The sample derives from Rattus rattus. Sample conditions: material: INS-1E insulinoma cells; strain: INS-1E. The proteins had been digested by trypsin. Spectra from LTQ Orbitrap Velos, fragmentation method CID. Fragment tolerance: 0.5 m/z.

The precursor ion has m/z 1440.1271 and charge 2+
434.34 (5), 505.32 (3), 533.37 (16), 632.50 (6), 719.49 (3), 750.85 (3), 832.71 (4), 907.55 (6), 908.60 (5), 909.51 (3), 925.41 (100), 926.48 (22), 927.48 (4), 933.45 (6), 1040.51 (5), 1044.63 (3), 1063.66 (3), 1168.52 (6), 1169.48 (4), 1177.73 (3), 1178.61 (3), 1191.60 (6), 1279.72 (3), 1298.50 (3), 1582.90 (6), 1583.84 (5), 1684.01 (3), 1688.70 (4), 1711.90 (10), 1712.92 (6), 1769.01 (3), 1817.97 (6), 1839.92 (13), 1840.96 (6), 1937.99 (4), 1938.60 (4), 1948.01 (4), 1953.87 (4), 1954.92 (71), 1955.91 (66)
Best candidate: [iTRAQ8plex]-EVVSLTEEC[Carbamidomethyl]C[Carbamidomethyl]AEGADPNC[Carbamidomethyl]YDTR
Certainty: 0.99
Lower-ranked matches: none in contention
Molecular formula: C109[13C]7H183N32[15N]O46S3
Calculated mass: 2878.2362 Da
Bonds covered: 11 of 21
Protein match: Vitamin D-binding protein (Gc, P04276)
Measured neutral mass: 2878.240 Da
Order not fixed by the main ion series: T6-E8, C9-A11, P16-R22
Matched peaks:
434.34 5 b_1
505.32 3 a_2
533.37 16 b_2
632.50 6 b_3
719.49 3 b_4
750.85 3 none
832.71 4 b_5
907.55 6 y_7-H2O
908.60 5 none
909.51 3 none
925.41 100 y_7
926.48 22 y_7 13C
927.48 4 none
933.45 6 none
1040.51 5 y_8
1044.63 3 b_7-H2O
1063.66 3 none
1168.52 6 y_10
1169.48 4 y_10 13C
1177.73 3 none
1178.61 3 none
1191.60 6 b_8
1279.72 3 y_11-H2O
1298.50 3 none
1582.90 6 b_11
1583.84 5 b_11 13C
1684.01 3 none
1688.70 4 y_14
1711.90 10 b_12
1712.92 6 b_12 13C
1769.01 3 b_13
1817.97 6 none
1839.92 13 b_14
1840.96 6 b_14 13C
1937.99 4 none
1938.60 4 none
1948.01 4 none
1953.87 4 none
1954.92 71 b_15
1955.91 66 b_15 13C